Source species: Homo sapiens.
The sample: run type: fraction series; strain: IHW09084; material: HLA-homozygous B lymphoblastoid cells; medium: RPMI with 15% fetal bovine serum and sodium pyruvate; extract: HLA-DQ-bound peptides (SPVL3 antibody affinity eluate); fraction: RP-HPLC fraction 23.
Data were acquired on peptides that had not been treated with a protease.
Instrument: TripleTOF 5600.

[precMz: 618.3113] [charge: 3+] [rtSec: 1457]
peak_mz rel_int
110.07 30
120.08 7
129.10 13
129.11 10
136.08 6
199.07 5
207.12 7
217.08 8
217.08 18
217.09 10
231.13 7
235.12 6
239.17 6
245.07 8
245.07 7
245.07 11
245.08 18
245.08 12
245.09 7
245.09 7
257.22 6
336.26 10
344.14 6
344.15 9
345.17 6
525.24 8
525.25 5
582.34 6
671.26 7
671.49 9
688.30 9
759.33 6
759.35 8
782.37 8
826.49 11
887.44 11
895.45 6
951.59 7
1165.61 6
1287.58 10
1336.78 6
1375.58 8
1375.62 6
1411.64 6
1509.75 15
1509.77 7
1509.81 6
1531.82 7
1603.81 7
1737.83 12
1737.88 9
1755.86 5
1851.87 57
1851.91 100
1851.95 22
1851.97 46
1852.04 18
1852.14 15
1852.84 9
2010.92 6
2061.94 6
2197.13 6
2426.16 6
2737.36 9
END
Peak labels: 110.07 H immonium; 120.08 F immonium; 217.08 a_2; 245.08 b_2; 344.15 b_3; 525.25 y_5; 688.30 y_6; 759.35 y_7; 782.37 b_6; 887.44 y_8; 895.45 b_7; 1165.61 b_10; 1509.77 y_13; 1737.88 b_15
Peptide: DEVFKYLAKAYASNHP, probability 99%
Chemical formula: C86H125N21O25 | Error: -1.9 ppm | Matched intensity: 20% | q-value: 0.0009 | Source protein: Carboxypeptidase D (CPD, O75976) | Species: Homo sapiens | Observed mass: 1851.912 Da | Residues the ladder does not order: D1-E2, F4-Y6, A12-H15